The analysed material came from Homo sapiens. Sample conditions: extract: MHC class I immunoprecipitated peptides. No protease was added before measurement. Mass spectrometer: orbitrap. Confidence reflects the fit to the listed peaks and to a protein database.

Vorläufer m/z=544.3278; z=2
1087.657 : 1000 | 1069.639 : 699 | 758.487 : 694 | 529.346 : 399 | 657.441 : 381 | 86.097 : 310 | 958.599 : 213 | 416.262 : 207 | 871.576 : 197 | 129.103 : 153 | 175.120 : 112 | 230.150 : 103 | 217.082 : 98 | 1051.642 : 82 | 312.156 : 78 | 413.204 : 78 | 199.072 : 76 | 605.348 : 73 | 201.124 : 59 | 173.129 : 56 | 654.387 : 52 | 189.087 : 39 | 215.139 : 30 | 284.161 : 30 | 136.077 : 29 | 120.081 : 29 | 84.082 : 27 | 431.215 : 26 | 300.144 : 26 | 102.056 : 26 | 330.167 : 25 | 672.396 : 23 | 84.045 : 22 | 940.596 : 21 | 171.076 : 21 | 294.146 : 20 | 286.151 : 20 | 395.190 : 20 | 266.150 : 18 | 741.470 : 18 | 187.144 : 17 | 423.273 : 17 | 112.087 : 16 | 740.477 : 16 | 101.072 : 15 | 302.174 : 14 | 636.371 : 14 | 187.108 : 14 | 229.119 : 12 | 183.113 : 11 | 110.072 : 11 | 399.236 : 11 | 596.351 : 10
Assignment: ESITKIIQR
Estimated probability: 99%
Modified residues: none | Elemental formula: C47H86N14O15 | Backbone bonds with an ion: 7 of 8 | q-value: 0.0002 | Source protein: Son of sevenless homolog 1 (SOS1, Q07889) | Position in protein: 731-739 | Precursor neutral mass: 1086.641 Da | Order not shown by the fragments: I7-Q8
Assignments:
imm E-H2O: 84.045
imm K-NH3: 84.082
imm L/I: 86.097
imm Q: 101.072
a1: 102.056
imm R-NH3: 112.087
internal-SI-CO: 173.129
y1: 175.120
internal-SI-H2O: 183.113
internal-IT-CO: 187.144
a2: 189.087
b2-H2O: 199.072
internal-SI: 201.124
internal-IT: 215.139
b2: 217.082
internal-TK: 230.150
y2-NH3: 286.151
a3: 302.174
b3-H2O: 312.156
b3: 330.167
y3-NH3: 399.236
b4-H2O: 413.204
y3: 416.262
b4: 431.215
y4: 529.346
b6-H2O: 654.387
y5: 657.441
b6: 672.396
y6-H2O: 740.477
y6-NH3: 741.470
y6: 758.487
y7: 871.576
y8-H2O: 940.596
y8: 958.599